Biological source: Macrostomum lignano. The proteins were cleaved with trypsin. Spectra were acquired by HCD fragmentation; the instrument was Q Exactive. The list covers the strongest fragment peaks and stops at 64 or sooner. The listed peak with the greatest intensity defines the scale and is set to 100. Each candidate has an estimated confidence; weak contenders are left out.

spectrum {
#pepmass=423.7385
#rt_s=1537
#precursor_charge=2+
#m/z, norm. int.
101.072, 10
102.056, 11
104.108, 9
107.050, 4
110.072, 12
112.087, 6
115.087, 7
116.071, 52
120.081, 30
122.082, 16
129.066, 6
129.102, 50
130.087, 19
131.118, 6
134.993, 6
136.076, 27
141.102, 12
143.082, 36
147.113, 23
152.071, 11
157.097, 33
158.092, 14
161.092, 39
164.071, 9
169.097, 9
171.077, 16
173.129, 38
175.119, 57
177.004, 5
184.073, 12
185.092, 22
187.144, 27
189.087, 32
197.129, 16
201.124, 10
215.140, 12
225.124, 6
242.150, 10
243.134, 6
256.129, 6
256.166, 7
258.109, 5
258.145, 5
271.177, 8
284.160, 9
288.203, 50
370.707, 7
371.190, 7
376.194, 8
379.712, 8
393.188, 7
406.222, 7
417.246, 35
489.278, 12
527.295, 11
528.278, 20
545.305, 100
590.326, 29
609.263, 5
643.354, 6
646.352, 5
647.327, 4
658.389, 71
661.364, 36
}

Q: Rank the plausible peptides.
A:
- STIQELR, high

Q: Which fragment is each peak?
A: 175.119 (y1), 288.203 (y2), 417.246 (y3), 545.305 (y4), 658.389 (y5), 189.087 (b2), 158.092 (y1-NH3), 271.177 (y2-NH3), 527.295 (y4-H2O), 528.278 (y4-NH3), 171.077 (b2-H2O), 284.160 (b3-H2O), 161.092 (a2), 371.190 (internal IQE), 101.072 (immonium Q), 102.056 (immonium E), 112.087 (immonium R-NH3)

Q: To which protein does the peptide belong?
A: Hypoxia up-regulated protein 1 (A0A1I8IAH5), residues 1890 to 1896; it is shared, with other genes numbering 5.

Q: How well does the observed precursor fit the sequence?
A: theoretical_mz=423.7376; error=+2.1 ppm.

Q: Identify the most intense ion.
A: The ion at m/z 545.305 is y4, corresponding to the last 4 residues (QELR), charge 1+.

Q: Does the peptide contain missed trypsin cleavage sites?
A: None.